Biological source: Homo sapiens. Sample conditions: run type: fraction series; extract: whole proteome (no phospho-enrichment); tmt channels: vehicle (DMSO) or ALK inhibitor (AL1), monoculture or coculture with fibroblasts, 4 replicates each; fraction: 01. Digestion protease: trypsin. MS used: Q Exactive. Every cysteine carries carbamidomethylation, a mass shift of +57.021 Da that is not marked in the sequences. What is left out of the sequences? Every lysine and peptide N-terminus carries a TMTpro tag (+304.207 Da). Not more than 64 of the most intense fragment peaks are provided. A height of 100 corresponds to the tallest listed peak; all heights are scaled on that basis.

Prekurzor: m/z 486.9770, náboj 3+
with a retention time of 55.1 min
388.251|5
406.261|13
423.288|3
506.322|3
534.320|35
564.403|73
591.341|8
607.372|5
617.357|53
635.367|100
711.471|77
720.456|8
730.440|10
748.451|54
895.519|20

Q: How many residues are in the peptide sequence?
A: 7 residues long.

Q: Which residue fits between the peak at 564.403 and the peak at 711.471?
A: The gap amounts to 147.068; the matching residue is phenylalanine (F) at residue mass 147.068.

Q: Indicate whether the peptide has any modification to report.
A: No modification to report.

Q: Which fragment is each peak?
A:
y2	564.403
y3	711.471
b1	406.261
b2	534.320
b3	635.367
b4	748.451
b5	895.519
b3-H2O	617.357
b4-H2O	730.440
a2	506.322
a3	607.372
a4	720.456

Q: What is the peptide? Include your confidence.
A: TQTIFLK, 0.99

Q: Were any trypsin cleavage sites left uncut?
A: Count: 0.

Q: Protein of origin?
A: Myoferlin (MYOF, Q9NZM1), residues 813 to 819.

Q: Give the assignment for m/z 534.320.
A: m/z 534.320 corresponds to b2, i.e. the first 2 residues (TQ), charge 1+.

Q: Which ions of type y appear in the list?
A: y2 and y3.